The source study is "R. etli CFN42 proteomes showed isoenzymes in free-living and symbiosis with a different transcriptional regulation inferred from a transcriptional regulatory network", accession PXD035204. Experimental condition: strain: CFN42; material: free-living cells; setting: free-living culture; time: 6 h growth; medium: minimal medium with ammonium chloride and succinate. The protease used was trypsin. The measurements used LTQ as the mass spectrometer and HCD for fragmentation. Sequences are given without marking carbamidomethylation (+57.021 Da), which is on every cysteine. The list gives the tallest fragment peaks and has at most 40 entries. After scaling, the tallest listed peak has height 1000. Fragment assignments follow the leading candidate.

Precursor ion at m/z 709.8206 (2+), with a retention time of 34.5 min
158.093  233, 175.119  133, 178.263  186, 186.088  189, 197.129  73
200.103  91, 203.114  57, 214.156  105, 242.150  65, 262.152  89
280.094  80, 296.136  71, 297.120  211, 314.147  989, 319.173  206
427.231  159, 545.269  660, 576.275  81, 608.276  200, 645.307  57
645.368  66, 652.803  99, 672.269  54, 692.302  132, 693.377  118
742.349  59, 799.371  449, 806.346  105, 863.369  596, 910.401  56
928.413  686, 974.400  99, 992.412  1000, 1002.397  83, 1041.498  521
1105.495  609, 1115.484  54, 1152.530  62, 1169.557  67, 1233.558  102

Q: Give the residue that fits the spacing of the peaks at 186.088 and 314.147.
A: The residue mass of glutamine (Q) is 128.059, which matches the gap of 128.059.

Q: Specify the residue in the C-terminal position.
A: Arginine (R)

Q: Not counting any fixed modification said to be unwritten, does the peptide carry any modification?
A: Yes, the peptide is modified: oxidation on M8.

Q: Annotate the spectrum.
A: 175.119: y1 +R, 262.152: y2 +S, 319.173: y3 +G, 545.269: y5 +PE, 692.302: y6 +M(+15.99), 806.346: y7 +N, 863.369: y8 +G, 992.412: y9 +E, 1105.495: y10 +I, 1233.558: y11 +Q, 652.803: y12^2 +A, 186.088: b2 +NA, 314.147: b3 +Q, 427.231: b4 +I, 742.349: y7-CH4SO, 799.371: y8-CH4SO, 928.413: y9-CH4SO, 974.400: y9-H2O, 1041.498: y10-CH4SO, 1169.557: y11-CH4SO, 608.276: y11-H2O^2, 296.136: b3-H2O, 297.120: b3-NH3, 158.093: a2, 200.103: internal AQ, 214.156: internal QI-CO, 242.150: internal QI

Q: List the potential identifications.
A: NAQIEGNM(+15.99)PEGSR, probability 0.99

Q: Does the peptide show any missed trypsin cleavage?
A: Zero missed sites.

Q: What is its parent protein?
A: Orotate phosphoribosyltransferase (pyrE, Q2KCZ1), residues 116 to 128.

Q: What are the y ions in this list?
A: y1, y2, y3, y5, y6, y7, y8, y9, y10, y11 and y12.

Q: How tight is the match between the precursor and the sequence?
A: Error +0.7 ppm vs. calculated m/z 709.8201.